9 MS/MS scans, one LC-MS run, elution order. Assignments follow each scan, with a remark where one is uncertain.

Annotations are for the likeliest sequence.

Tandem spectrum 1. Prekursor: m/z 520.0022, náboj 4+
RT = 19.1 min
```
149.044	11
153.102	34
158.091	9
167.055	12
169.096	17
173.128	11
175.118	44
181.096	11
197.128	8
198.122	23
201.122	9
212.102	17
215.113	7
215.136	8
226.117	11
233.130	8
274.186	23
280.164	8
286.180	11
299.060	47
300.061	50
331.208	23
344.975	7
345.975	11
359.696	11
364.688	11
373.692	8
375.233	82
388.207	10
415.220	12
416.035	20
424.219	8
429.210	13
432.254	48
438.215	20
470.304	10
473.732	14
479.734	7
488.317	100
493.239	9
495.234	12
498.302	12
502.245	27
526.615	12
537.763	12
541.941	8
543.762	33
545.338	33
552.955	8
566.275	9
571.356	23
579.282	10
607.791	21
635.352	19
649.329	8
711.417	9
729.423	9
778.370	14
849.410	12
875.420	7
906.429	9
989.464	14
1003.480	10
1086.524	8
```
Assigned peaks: no assignments
Proposed sequence: not identified
Measured neutral mass: 2075.980 Da

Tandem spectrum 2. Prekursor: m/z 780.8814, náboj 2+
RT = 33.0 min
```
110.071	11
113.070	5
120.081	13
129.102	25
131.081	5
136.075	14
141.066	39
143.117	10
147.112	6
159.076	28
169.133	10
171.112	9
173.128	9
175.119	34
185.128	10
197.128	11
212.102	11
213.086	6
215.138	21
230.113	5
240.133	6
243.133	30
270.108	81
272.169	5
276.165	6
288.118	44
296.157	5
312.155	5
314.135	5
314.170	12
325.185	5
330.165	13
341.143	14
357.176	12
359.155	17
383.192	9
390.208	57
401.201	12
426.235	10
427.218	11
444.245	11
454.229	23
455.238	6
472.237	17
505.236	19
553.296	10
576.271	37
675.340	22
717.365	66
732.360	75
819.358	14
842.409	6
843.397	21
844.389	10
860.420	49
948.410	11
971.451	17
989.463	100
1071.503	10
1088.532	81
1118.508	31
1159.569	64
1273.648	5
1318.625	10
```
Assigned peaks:
989.463  y9
1088.532  y10
270.108  b3-H2O
732.360  y7
1159.569  y11
390.208  y3
860.420  y8
288.118  b3
141.066  b2-H2O
576.271  y5
175.119  y1
243.133  int EL
159.076  b2
454.229  b5-H2O
675.340  y6
843.397  y8-NH3
215.138  int EL-CO
505.236  y4
971.451  y9-H2O
472.237  b5
401.201  b4
314.170  int ELA
357.176  int VEQ
444.245  a5
1071.503  y10-NH3
185.128  int LA
553.296  b6-H2O
143.117  int AV-CO
383.192  b4-H2O
171.112  int AV
842.409  y8-H2O
276.165  y2
296.157  int ELA-H2O
131.081  a2
Proposed sequence: GTELAVEQGVADNTR selected as M+1
ID confidence: 90%
Other possibilities: none found
Measured neutral mass: 1559.748 Da (M+1 peak)

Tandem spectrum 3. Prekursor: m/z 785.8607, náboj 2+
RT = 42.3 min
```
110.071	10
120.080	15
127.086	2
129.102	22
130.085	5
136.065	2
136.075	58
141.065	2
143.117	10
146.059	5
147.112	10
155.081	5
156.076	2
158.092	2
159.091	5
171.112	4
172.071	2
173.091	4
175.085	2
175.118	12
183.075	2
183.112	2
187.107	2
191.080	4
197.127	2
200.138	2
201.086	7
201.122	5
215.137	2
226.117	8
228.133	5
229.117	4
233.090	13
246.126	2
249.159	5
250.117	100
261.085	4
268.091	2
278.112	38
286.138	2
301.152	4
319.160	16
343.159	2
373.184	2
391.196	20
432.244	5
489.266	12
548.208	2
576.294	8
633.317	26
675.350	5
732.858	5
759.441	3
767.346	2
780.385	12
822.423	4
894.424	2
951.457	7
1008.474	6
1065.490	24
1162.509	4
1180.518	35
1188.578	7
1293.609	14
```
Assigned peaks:
250.117  a2
136.075  imm. Y
278.112  b2
1180.518  y12
633.317  y6
1065.490  y11
129.102  y1-H2O
391.196  b3
319.160  y2
120.080  imm. F
1293.609  y13
780.385  y7
489.266  y4
147.112  y1
143.117  int GL-CO
576.294  y5
951.457  y9
1008.474  y10
432.244  y3
201.122  int ID-CO
130.085  y1-NH3
1162.509  y12-H2O
301.152  y2-H2O
171.112  int GL
261.085  b2-NH3
229.117  int ID
373.184  b3-H2O
894.424  y8
172.071  int GN
286.138  int LD(cam)
343.159  int GLD(cam)
Proposed sequence: NYIDGGGNFGSGLD(cam)K
ID confidence: 90%
Other possibilities: none found
Measured neutral mass: 1569.707 Da

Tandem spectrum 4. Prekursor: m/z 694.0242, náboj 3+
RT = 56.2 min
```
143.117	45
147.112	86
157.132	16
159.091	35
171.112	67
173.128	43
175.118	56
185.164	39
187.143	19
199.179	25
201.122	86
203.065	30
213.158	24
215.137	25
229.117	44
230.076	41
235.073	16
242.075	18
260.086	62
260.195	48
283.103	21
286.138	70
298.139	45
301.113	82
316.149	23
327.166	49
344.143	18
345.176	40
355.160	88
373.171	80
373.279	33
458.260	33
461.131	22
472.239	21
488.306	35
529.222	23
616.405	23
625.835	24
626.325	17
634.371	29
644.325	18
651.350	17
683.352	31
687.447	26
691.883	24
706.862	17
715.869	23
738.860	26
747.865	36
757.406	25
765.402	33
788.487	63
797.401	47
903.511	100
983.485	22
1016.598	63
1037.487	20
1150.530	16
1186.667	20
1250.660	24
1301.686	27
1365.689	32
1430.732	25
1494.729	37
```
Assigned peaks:
903.511  y8
355.160  b4-H2O
201.122  int SL
147.112  y1
373.171  b4
286.138  b3
171.112  b2
1016.598  y9
788.487  y7
260.086  int GDS
260.195  y2
797.401  y14 2+
143.117  a2
298.139  int DSL-H2O
229.117  int VE
173.128  int SL-CO
345.176  a4
185.164  int LV-CO
1494.729  y13
747.865  y13 2+
488.306  y4
373.279  y3
765.402  y14-CH4SO 2+
1365.689  y12
683.352  y12 2+
203.065  int DS
1301.686  y12-CH4SO
738.860  y13-H2O 2+
1430.732  y13-CH4SO
1250.660  y11
625.835  y11 2+
213.158  int LV
316.149  int DSL
715.869  y13-CH4SO 2+
616.405  y5
983.485  y18 2+
1186.667  y11-CH4SO
187.143  y3 2+
344.143  int VED
242.075  int GDS-H2O
651.350  y12-CH4SO 2+
235.073  int SM(ox)
Proposed sequence: IGDSLVEDSM(ox)IDTAKDLLK selected as M+1
ID confidence: 99%
Other possibilities: none found
Measured neutral mass: 2079.051 Da (M+1 peak)

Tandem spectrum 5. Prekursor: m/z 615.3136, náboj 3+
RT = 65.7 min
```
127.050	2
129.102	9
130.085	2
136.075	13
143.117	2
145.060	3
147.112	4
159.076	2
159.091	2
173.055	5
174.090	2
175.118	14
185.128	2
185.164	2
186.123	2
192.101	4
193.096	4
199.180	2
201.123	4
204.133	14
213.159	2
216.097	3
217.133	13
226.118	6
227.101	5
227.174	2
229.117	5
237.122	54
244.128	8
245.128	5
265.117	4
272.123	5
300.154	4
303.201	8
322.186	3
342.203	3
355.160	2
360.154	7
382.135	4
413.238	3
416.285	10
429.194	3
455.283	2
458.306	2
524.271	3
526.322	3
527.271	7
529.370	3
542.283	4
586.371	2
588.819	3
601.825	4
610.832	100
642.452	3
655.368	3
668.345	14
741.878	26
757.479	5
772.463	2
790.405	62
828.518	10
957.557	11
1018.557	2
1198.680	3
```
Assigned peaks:
610.832  y11 2+
790.405  y14 2+
237.122  a2
741.878  y13 2+
668.345  y12 2+
175.118  y1
217.133  int PF-CO
136.075  imm. Y
360.154  int PFD
527.271  y14 3+
245.128  int PF
201.123  int TV
601.825  y11-H2O 2+
265.117  b2
772.463  y7
185.128  int AL
586.371  y5
458.306  y4
Proposed sequence: TYPFDPTVESVQVALR with a sodium ion in place of a proton (+21.982 Da); the site is not settled
ID confidence: 90%
Other possibilities: none found
Measured neutral mass: 1842.919 Da

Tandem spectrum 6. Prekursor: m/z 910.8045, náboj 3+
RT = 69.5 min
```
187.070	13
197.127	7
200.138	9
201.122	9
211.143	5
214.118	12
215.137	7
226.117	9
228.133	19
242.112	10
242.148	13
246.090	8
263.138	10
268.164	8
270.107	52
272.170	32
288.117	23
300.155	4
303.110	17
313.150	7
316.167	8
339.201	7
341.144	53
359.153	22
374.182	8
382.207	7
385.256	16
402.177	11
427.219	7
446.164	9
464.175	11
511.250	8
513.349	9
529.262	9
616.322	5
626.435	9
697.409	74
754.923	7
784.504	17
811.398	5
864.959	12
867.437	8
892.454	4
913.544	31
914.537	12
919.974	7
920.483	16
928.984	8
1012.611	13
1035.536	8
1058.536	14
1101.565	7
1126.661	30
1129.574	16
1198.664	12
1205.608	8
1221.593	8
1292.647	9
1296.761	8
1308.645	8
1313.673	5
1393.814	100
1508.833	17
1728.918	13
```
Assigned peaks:
1393.814  y13
697.409  y13 2+
341.144  b4-H2O
270.107  b3-H2O
272.170  y2
913.544  y8
1126.661  y10
288.117  b3
359.153  b4
228.133  int VQ
1508.833  y14
784.504  y7
303.110  int GMN
385.256  y3
920.483  y17-NH3 2+
1129.574  y21 2+
1728.918  y16
242.148  int ALG
187.070  b2
1012.611  y9
864.959  y16 2+
214.118  int NV
464.175  int QGYD
402.177  int GMNV
529.262  b6
513.349  y4
626.435  y5
200.138  int VQ-CO
1296.761  y12
511.250  b6-H2O
246.090  int MN
268.164  int PGL
1035.536  y19 2+
928.984  y17 2+
919.974  y17-H2O 2+
382.207  int PGLN
754.923  y14 2+
211.143  int LP
Proposed sequence: DATALGMNVQGYDPGLNVESALKLPR selected as M+1
ID confidence: 99%
Other possibilities: none found
Measured neutral mass: 2729.392 Da (M+1 peak)

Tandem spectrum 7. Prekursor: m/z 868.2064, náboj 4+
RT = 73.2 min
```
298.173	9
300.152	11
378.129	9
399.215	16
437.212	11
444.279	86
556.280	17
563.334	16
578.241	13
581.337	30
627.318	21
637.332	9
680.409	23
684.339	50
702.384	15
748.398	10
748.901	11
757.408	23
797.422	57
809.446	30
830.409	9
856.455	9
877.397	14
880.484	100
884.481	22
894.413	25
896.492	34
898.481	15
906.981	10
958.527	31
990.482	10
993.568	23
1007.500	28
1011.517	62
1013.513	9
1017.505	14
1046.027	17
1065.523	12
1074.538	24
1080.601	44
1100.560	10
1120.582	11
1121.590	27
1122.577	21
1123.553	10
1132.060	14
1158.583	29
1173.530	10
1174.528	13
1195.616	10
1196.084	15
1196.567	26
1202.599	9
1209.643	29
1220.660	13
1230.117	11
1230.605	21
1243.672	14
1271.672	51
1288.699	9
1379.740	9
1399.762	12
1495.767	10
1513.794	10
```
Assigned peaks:
880.484  y8
444.279  y4
1011.517  b9
797.422  b7
1271.672  b11
684.339  b6
1080.601  y10
896.492  b8
809.446  y7
581.337  y5
1209.643  y11
1158.583  b10
1074.538  b19 2+
993.568  y9
757.408  b13 2+
680.409  y6
1230.605  b22-NH3 2+
627.318  b5
556.280  b4
1046.027  b18 2+
399.215  b7 2+
1243.672  a11
578.241  int PTTYD
1065.523  b19-H2O 2+
1399.762  b12
300.152  int PTT
437.212  int AEVH
1230.117  b22-H2O 2+
748.901  b13-H2O 2+ M+1
748.398  b13-H2O 2+
906.981  b16 2+
1513.794  b13
298.173  int PSI
856.455  b15 2+
1379.740  y13
Proposed sequence: RD(cam)NIAGLVDFLKNPTTYDGLESIAEVHPSIK
ID confidence: 40%
Other possibilities: (cam)-RDNIAGLVDFLKNPTTYDGLESIAEVHPSIK [20%]
The doubt is over which residue is modified.
Measured neutral mass: 3468.796 Da

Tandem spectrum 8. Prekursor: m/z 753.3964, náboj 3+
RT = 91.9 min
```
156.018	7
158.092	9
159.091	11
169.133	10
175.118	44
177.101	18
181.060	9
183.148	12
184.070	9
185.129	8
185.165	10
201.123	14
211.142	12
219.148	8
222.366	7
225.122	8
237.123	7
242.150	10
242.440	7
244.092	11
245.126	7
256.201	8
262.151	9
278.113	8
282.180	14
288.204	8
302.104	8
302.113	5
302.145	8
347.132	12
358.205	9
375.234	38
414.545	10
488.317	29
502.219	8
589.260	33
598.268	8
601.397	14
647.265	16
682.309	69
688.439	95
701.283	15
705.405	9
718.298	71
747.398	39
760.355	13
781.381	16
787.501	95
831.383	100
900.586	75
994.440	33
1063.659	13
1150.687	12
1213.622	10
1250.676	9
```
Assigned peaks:
831.383  b7
787.501  y7
688.439  y6
900.586  y8
718.298  b6
175.118  y1
747.398  parent-H2O 3+
375.234  y3
994.440  b8
488.317  y4
177.101  a1
647.265  b5
601.397  y5
201.123  int SL
1063.659  y9
1150.687  y10
158.092  y1-NH3
358.205  y3-NH3
262.151  y2
705.405  y12-H2O 2+
302.145  b2
278.113  int YN
185.129  int AI
245.126  y2-NH3
Proposed sequence: (cam)-FPETDAIYNSYLVSLLISR
ID confidence: 40%
Other possibilities: FPETD(cam)AIYNSYLVSLLISR [15%]; FPE(cam)TDAIYNSYLVSLLISR [15%]
The doubt is over which residue is modified.
Measured neutral mass: 2257.167 Da

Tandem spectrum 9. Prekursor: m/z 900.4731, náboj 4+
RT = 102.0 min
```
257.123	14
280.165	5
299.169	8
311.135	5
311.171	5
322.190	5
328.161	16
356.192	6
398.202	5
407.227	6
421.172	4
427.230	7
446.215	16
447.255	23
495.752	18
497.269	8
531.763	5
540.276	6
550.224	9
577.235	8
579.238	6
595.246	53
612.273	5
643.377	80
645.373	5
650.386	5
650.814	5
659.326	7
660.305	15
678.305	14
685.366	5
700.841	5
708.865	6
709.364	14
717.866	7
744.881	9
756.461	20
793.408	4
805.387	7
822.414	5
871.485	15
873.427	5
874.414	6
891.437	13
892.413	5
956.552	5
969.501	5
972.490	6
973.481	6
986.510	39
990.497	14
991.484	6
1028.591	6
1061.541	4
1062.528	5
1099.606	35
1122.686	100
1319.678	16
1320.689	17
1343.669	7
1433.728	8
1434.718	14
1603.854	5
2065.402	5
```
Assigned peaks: no assignments
Proposed sequence: none found
Measured neutral mass: 3597.863 Da

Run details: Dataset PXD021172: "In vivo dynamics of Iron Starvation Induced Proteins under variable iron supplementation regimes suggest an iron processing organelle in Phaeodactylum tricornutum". Species of origin: Phaeodactylum tricornutum. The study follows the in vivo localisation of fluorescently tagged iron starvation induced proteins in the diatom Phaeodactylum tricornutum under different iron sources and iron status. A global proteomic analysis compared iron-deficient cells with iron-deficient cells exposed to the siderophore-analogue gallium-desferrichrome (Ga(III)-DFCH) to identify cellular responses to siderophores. Experimental condition: material: cells. The protease used was trypsin. For these measurements the instrument was Q Exactive Plus.